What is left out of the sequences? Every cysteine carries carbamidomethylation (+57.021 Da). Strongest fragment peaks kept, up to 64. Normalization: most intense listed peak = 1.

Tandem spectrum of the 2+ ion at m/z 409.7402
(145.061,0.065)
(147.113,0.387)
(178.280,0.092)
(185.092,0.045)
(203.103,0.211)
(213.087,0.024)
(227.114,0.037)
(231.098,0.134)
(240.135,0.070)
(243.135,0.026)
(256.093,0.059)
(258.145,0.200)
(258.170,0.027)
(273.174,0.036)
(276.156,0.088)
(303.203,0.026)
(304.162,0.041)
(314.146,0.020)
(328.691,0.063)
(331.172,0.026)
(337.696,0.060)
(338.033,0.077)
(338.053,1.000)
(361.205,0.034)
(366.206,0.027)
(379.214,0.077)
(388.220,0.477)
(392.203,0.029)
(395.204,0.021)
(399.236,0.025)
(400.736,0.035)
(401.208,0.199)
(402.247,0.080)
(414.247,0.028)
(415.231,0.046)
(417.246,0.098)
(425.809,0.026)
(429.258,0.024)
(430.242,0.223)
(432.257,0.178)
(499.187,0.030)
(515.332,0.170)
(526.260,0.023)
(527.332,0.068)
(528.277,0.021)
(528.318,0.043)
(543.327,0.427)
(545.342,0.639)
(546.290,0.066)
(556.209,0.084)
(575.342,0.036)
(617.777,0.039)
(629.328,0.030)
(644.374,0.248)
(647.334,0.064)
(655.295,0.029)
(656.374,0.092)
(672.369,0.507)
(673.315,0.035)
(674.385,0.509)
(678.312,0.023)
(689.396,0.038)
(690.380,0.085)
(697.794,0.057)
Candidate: SRSVLEK (probable)
Modifications: none; Elemental formula: C34H63N11O12; Theoretical neutral mass: 817.4658 Da; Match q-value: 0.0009; From protein: DNA topoisomerase I, mitochondrial (TOP1MT, Q969P6); Species: Homo sapiens
Matched peaks: {"147.113": "y1", "227.114": "b2-NH3", "258.145": "y2-H2O", "276.156": "y2", "314.146": "b3-NH3", "331.172": "b3", "400.736": "parent-H2O²⁺", "402.247": "a4", "430.242": "b4", "515.332": "a5", "543.327": "b5", "575.342": "y5", "644.374": "a6", "672.369": "b6"}

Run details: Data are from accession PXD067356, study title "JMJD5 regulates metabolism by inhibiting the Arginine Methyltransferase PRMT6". Species in the dataset: Homo sapiens and Mus musculus. Sample conditions: genotype: JMJD5 wild type. For digestion, trypsin was used. Peptides were fragmented with HCD and the spectra were recorded on Orbitrap Fusion Lumos.